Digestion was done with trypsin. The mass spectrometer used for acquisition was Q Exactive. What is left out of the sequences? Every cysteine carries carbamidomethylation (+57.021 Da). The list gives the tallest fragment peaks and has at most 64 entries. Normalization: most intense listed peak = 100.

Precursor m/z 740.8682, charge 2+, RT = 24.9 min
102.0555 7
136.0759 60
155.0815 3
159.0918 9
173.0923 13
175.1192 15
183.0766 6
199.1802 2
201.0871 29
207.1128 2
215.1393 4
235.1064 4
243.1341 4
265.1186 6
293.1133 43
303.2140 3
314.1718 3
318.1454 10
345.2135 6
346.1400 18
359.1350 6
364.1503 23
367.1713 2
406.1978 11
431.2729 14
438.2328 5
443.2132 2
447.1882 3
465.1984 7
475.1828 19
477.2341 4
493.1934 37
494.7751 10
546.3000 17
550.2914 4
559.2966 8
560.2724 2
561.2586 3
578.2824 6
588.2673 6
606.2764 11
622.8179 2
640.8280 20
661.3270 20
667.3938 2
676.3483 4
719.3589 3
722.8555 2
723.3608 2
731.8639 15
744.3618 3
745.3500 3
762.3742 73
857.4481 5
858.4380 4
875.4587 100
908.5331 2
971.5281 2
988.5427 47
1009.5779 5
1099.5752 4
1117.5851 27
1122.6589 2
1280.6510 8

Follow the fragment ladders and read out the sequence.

A precursor at m/z 740.8682 with charge 2+ means a neutral mass of 1479.722 Da.

For the y series, read from the C-terminus and start from water plus a proton (19.018):
y1 175.1192: +156.1014 = R
y2 303.2140: +128.0948 = K
y3 431.2729: +128.0589 = Q
y4 546.3000: +115.0271 = D
y5 661.3270: +115.0270 = D
y6 762.3742: +101.0472 = T
y7 875.4587: +113.0845 = L/I
y8 988.5427: +113.0840 = L/I
y9 1117.5851: +129.0424 = E
y10 1280.6510: +163.0659 = Y
The gap from the last y ion to the whole peptide (MH+) is 200.08, which corresponds to a gap that could be A + E

The b-ion series, read from the N-terminus, with a start of 1.007 (one proton):
b2 201.0871: +200.0798 = a gap that could be A + E
b3 364.1503: +163.0632 = Y
b4 493.1934: +129.0431 = E
b5 606.2764: +113.0830 = L/I
b6 719.3589: +113.0825 = L/I

From these steps alone: [200.0798]YELLTDDQKR. L is written for L/I.

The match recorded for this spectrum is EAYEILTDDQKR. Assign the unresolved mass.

200.0798: EA, 200.080 by calculation
The peptide's calculated mass is 1479.721 Da.

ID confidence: 99%
Assignments: 875.46: y7; 762.37: y6; 136.08: immonium Y; 988.54: y8; 293.11: int(YE); 493.19: b4; 201.09: b2; 1117.59: y9; 364.15: b3; 661.33: y5; 640.83: y10^2; 475.18: b4-H2O; 346.14: b3-H2O; 546.30: y4; 731.86: prec-H2O^2; 175.12: y1; 431.27: y3; 173.09: a2; 606.28: b5; 406.20: int(YEI); 494.78: y8^2; 1280.65: y10; 559.30: y9^2; 102.06: a1; 465.20: a4; 183.08: b2-H2O; 588.27: b5-H2O; 265.12: int(YE-CO); 578.28: a5; 438.23: y7^2; 857.45: y7-H2O; 676.35: y11^2; 243.13: int(EI); 858.44: y7-NH3; 477.23: int(AYEI); 215.14: int(LT); 1099.58: y9-H2O; 235.11: int(AY); 550.29: y9-H2O^2; 303.21: y2; 719.36: b6; 744.36: y6-H2O; 745.35: y6-NH3; 207.11: int(AY-CO)